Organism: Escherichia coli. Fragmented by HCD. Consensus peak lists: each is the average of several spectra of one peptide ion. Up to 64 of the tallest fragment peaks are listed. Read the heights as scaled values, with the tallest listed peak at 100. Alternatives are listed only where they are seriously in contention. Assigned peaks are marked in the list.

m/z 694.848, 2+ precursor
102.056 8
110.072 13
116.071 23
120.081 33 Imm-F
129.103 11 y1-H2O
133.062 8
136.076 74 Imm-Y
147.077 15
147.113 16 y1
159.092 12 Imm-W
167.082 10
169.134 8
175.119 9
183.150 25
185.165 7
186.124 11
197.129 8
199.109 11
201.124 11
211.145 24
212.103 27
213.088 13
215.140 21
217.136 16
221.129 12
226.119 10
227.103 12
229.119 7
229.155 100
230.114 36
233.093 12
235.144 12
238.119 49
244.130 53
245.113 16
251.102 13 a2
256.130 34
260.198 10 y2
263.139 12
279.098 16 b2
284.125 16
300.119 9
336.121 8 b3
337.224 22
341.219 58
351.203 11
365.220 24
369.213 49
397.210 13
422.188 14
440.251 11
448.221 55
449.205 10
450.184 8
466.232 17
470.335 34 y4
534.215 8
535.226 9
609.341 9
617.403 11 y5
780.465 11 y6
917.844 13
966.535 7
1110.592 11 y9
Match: YDGSWYFPLLK
Estimated confidence: 0.99
Elemental formula: C70H93N13O17; Calculated mass: 1387.6812 Da; Share of listed intensity explained: 21%; Cleavages seen: 7 of 10; Protein: Inner membrane ABC transporter permease protein YejE (yejE, P33915); Position in protein: 51-61; Organism: Escherichia coli